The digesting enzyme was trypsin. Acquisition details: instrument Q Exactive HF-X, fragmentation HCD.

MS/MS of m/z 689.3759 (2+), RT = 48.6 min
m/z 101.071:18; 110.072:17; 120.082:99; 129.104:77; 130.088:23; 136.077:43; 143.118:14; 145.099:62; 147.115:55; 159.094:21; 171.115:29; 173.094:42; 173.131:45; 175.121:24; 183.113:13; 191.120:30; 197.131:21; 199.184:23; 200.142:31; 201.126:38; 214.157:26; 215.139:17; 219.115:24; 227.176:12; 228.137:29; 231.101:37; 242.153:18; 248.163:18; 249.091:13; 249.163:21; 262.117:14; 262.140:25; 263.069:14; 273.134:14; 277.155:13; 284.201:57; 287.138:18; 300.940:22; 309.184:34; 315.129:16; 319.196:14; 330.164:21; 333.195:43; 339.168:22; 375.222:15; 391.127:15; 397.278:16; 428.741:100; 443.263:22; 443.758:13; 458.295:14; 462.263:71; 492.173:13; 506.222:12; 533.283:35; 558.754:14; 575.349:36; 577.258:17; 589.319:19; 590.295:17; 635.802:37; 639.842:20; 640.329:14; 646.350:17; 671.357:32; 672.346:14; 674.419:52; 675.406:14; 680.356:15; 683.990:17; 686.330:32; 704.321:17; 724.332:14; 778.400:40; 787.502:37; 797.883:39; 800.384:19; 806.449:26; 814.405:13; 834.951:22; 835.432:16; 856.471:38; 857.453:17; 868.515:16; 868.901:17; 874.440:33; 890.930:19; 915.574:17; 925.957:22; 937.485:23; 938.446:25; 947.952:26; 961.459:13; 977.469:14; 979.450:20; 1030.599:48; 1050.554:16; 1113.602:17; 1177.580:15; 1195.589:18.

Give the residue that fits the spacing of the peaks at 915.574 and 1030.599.
Spacing 115.025 -> aspartate (D), residue mass 115.027.

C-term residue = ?
K = lysine.

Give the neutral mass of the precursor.
Take the m/z, subtract 1.00728, multiply what remains by 2, and you get 1376.737 Da.

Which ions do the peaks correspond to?
147.115: y1 +K, 262.140: y2 +D, 375.222: y3 +L, 462.263: y4 +S, 575.349: y5 +I, 674.419: y6 +V, 787.502: y7 +I, 915.574: y8 +Q, 1030.599: y9 +D, 589.319: y10++ +M(+15.99), 639.842: y11++ +T, 201.126: b2 +VT, 129.104: y1-H2O, 130.088: y1-NH3, 183.113: b2-H2O, 686.330: b6-H2O, 173.131: a2, 101.071: Q immonium

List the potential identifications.
VTM(+15.99)DQIVISLDK, probability 99%

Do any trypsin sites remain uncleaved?
None.